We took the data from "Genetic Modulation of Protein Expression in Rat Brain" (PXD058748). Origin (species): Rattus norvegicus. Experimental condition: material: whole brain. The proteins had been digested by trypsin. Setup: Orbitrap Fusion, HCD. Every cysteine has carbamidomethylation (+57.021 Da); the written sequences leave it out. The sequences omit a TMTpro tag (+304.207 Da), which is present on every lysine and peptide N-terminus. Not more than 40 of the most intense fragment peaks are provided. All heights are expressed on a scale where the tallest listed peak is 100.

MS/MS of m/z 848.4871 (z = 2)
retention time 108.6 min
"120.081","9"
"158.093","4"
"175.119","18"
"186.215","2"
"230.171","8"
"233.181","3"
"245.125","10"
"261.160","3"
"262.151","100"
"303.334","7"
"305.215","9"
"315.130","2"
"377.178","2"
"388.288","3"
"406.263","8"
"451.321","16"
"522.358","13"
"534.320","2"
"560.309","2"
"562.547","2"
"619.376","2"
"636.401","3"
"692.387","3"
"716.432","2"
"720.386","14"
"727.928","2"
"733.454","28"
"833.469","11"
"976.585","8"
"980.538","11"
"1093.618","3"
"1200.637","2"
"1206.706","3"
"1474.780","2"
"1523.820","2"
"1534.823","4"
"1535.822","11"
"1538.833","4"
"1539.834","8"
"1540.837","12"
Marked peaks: y1 175.119, y2 262.151, y3 377.178, y6 716.432, y8 976.585, b1 406.263, b2 534.320, b4 720.386, b5 833.469, b6 980.538, b7 1093.618, b8 1206.706, y1-NH3 158.093, y2-NH3 245.125, a4 692.387, LF internal 261.160, QGE internal 315.130, Imm-F 120.081, whole tag 305.215
Best hit: TQGELFLLLDSR
Confidence in the match: 0.99
Modifications: only the fixed ones; Calculated monoisotopic mass: 1694.9528 Da; Error: +4.0 ppm; Precursor neutral mass: 1694.960 Da; Residues the ladder does not order: G3-E4